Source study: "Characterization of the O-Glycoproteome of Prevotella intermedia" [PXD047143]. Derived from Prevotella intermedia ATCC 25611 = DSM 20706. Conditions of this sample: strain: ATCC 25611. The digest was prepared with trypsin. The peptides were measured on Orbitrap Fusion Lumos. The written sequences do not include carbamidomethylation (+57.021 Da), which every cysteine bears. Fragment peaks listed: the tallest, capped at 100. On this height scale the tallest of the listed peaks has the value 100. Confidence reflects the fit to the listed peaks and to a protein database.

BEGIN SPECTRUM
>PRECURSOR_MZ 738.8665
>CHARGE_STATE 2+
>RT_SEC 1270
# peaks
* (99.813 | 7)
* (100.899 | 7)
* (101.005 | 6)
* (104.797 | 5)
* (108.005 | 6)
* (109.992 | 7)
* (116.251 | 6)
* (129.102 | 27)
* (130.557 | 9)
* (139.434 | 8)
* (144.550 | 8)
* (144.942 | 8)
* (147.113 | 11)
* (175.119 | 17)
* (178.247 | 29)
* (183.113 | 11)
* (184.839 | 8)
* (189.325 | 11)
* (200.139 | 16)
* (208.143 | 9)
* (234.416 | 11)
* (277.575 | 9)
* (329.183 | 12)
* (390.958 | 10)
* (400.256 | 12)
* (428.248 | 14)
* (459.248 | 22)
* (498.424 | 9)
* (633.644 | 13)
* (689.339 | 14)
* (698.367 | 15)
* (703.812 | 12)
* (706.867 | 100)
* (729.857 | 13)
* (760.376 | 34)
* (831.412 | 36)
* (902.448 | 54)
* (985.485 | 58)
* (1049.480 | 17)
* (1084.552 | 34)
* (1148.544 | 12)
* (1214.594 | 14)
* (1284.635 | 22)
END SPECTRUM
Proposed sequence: KAEVM(ox)AAATEHFR, 99%
Mods: oxidation on M5
Precursor mass error: -0.4 ppm
Explained intensity: 65%
Backbone bonds with an ion: 9 of 12
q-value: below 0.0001
Observed mass: 1475.718 Da
Residues the ladder does not order: K1-A2, T9-E10, H11-F12
Ions assigned: 175.119 -> y1, 183.113 -> b2-17, 200.139 -> b2, 329.183 -> b3, 400.256 -> a4, 428.248 -> b4, 459.248 -> y3, 689.339 -> y5, 706.867 -> precursor-64^2+, 729.857 -> precursor-18^2+, 760.376 -> y6, 831.412 -> y7, 902.448 -> y8, 985.485 -> y9-64, 1049.480 -> y9, 1084.552 -> y10-64, 1148.544 -> y10, 1284.635 -> y12-64